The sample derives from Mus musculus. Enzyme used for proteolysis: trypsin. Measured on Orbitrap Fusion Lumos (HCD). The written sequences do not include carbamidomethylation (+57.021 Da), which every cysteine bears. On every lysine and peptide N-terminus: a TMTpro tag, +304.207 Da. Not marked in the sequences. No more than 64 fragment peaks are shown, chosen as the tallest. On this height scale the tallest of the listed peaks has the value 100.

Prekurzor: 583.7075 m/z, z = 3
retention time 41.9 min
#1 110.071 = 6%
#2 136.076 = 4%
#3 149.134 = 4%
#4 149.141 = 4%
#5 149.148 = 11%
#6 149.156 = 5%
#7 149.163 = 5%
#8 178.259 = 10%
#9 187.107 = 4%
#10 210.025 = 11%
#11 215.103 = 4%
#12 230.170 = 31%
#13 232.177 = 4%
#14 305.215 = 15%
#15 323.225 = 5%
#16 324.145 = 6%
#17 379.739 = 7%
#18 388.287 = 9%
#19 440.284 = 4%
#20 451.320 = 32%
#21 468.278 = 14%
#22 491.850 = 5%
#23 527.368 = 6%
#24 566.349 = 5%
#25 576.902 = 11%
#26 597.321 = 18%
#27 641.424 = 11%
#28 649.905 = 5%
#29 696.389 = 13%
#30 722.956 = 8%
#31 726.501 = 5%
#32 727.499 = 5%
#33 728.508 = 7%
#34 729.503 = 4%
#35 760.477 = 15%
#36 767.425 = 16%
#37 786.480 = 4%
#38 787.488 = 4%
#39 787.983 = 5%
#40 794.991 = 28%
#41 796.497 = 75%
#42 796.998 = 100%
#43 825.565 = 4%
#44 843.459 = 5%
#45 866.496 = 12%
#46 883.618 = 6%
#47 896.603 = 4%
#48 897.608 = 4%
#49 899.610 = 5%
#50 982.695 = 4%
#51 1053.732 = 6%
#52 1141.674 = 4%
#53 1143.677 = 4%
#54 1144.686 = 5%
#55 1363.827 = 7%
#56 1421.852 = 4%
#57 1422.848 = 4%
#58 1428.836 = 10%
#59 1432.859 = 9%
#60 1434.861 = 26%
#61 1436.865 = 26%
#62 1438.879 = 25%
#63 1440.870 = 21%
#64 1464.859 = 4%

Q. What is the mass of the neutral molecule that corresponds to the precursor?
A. 1748.101 Da, the result of (m/z minus 1.00728) times 3.

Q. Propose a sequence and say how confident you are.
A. YEVAVKK
Confidence in the match: very strong

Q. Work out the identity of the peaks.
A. 136.08 [Y immonium]; 305.22 [intact tag]; 440.28 [a1]; 451.32 [y1]; 468.28 [b1]; 491.85 [y3++]; 527.37 [y4++]; 576.90 [y5++]; 597.32 [b2]; 641.42 [y6++]; 649.91 [b6++]; 696.39 [b3]; 767.43 [b4]; 866.50 [b5]; 883.62 [y2]; 982.70 [y3]; 1053.73 [y4]